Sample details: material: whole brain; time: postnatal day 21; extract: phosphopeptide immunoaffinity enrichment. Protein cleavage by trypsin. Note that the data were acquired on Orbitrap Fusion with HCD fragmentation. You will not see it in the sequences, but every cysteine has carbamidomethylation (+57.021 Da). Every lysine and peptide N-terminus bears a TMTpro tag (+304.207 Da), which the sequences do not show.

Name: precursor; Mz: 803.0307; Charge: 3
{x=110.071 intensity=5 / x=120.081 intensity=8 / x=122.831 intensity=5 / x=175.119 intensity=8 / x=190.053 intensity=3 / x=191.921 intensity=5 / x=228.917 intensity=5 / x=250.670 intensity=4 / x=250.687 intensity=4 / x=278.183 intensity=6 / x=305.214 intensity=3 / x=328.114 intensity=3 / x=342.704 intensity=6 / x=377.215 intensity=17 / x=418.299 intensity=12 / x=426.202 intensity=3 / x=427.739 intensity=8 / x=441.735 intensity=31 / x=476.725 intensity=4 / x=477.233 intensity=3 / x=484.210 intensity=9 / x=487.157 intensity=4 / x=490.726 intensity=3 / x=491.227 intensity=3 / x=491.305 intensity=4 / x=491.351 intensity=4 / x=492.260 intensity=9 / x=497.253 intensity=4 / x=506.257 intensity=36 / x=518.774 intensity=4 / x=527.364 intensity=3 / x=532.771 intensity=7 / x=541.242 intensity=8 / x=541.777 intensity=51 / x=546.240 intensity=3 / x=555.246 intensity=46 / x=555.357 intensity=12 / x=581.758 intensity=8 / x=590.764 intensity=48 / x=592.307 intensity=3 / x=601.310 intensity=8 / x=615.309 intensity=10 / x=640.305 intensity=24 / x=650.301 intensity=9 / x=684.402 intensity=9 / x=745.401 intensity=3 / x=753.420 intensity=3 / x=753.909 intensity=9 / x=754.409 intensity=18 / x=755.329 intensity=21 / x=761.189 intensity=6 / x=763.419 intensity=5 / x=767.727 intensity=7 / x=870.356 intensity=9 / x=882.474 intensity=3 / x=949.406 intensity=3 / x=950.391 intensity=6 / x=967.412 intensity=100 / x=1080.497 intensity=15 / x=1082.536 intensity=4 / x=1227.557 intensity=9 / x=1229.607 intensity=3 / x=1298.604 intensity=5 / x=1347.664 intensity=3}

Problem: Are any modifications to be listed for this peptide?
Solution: Yes, record phosphorylation on S4.

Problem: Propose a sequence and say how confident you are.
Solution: LHES(ph)EEAFIPDDSSQYR - secure, 99%

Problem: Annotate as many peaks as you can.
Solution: 175.119: y1 | 640.305: y5 | 755.329: y6 | 870.356: y7 | 967.412: y8 | 484.210: y8++ | 1080.497: y9 | 1227.557: y10 | 1298.604: y11 | 418.299: b1 | 555.357: b2 | 278.183: b2++ | 684.402: b3 | 342.704: b3++ | 426.202: b4++ | 490.726: b5++ | 555.246: b6++ | 590.764: b7++ | 949.406: y8-H2O | 950.391: y8-NH3 | 753.420: b4-H3PO4 | 377.215: b4-H3PO4++ | 441.735: b5-H3PO4++ | 506.257: b6-H3PO4++ | 546.240: b6-H2O++ | 1082.536: b7-H3PO4 | 541.777: b7-H3PO4++ | 581.758: b7-H2O++ | 1229.607: b8-H3PO4 | 615.309: b8-H3PO4++ | 527.364: a2 | 328.114: PDD internal | 110.071: H immonium | 120.081: F immonium | 305.214: tag ion | 491.227: b5++ isotope

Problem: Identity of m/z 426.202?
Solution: The signal at m/z 426.202 corresponds to b4++, namely the first 4 residues (LHES), charge 2+.

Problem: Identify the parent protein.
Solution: Small membrane A-kinase anchor protein (Q9CPS8), residues 21 to 37.